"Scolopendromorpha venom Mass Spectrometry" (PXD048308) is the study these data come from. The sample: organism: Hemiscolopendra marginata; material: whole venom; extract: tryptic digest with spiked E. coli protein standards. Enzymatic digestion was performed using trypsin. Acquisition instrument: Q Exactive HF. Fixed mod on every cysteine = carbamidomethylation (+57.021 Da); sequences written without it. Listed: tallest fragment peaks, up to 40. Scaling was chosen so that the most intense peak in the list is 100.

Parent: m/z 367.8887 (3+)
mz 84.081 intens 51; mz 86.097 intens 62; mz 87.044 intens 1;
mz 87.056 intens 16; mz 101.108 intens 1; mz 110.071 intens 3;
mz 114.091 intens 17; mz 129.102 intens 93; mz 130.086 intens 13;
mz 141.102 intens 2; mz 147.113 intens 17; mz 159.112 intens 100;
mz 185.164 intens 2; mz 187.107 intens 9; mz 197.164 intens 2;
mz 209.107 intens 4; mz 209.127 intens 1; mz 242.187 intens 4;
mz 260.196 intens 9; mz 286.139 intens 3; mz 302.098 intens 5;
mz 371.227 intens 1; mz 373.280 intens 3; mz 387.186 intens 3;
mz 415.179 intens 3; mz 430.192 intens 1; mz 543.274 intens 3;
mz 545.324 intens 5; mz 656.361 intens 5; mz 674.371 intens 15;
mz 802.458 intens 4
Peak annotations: 147.113 = y1 | 260.196 = y2 | 373.280 = y3 | 545.324 = y5 | 674.371 = y6 | 802.458 = y7 | 187.107 = b2 | 129.102 = y1-18 | 130.086 = y1-17 | 242.187 = y2-18 | 656.361 = y6-18 | 159.112 = a2 | 286.139 = int. GDI | 302.098 = int. EGD | 371.227 = int. LKE | 415.179 = int. EGDI | 430.192 = int. KEGD | 84.081 = K-17 immonium | 86.097 = L/I immonium | 101.108 = K immonium
Peptide: SVLKEGDILK
Estimated probability: 0.99
Next best: none
Formula: C49H88N12O16; Calculated monoisotopic mass: 1100.6441 Da; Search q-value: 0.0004; Order taken from the database: S1-V2, G6-D7